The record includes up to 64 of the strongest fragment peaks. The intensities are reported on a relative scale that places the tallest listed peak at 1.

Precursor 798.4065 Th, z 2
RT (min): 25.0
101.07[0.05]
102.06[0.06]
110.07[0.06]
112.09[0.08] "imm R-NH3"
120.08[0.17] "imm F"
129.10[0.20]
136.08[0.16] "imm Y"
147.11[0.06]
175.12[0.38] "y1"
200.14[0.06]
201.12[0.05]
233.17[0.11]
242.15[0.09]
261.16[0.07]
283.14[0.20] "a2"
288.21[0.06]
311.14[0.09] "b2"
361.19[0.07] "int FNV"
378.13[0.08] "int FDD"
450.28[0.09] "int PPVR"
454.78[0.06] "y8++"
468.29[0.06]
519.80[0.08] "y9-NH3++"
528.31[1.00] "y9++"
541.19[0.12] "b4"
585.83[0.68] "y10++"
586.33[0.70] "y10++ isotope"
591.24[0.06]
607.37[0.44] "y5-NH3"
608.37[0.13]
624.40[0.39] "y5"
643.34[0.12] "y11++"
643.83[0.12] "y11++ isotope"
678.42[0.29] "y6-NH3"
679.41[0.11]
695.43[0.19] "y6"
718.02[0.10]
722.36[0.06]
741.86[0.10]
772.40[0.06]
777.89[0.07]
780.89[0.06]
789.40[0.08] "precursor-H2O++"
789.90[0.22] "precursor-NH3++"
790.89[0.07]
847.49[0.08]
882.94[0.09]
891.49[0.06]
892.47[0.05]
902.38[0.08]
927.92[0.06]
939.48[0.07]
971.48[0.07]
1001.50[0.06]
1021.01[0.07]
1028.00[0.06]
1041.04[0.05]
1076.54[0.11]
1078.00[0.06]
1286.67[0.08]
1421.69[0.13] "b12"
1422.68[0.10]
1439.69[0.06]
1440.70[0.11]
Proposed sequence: YFDDFNVAPPVRR, probability 99%
Molecular formula: C74H106N20O20 | Theoretical neutral mass: 1594.7892 Da | Precursor error: +5.8 ppm | Intensity explained: 66% | Backbone bonds with an ion: 7 of 12 | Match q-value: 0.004 | Measured neutral mass: 1594.798 Da | Stretches of unproven order: Y1-F2, N6-V7, P9-R12

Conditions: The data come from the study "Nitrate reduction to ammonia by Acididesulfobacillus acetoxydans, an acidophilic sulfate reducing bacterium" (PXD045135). The biological material was derived from Acididesulfobacillus acetoxydans. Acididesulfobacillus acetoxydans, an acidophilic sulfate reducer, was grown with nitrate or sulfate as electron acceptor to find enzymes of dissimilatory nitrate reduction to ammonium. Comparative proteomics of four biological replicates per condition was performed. The sample: strain: DSM 29876; material: cells; medium: anoxic basal medium with glycerol and yeast extract; time: mid-exponential phase; treatment: nitrate as electron acceptor (20 mM nitrate). Digestion: trypsin. Fragmentation by HCD; spectra measured on Orbitrap Exploris 480.